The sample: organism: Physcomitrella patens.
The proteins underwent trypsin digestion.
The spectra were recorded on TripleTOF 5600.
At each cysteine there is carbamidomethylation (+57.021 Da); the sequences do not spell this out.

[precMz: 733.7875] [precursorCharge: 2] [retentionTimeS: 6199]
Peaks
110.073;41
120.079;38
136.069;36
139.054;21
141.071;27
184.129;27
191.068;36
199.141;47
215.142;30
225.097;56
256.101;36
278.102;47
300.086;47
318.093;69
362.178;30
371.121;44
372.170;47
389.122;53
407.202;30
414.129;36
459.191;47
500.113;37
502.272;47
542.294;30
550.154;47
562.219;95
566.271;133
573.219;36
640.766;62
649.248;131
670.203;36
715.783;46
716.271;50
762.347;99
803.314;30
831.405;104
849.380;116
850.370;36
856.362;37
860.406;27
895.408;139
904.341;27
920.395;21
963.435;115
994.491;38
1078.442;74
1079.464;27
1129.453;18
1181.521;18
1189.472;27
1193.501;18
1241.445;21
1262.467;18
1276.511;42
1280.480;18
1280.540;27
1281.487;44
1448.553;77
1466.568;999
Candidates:
1. ADSDDNSISHFSGD (almost certain)
Modifications: none
Theoretical neutral mass: 1465.5593 Da
Cleavages seen: 9 of 13
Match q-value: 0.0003
Precursor neutral mass: 1465.560 Da
Order taken from the database: A1-D2, S3-D4, H10-F11, G13-D14
Explained peaks: 110.073 imm H | 120.079 imm F | 191.068 y2+ | 278.102 y3+ | 300.086 internal DSD-H2O | 318.093 internal DSD | 371.121 b4-H2O+ | 372.170 internal SHF | 562.219 y5+ | 640.766 y12++ | 649.248 y6+ | 762.347 y7+ | 849.380 y8+ | 963.435 y9+ | 1078.442 y10+ | 1189.472 b11+ | 1262.467 y12-H2O+ | 1276.511 b12+ | 1280.480 y12+ | 1466.568 precursor+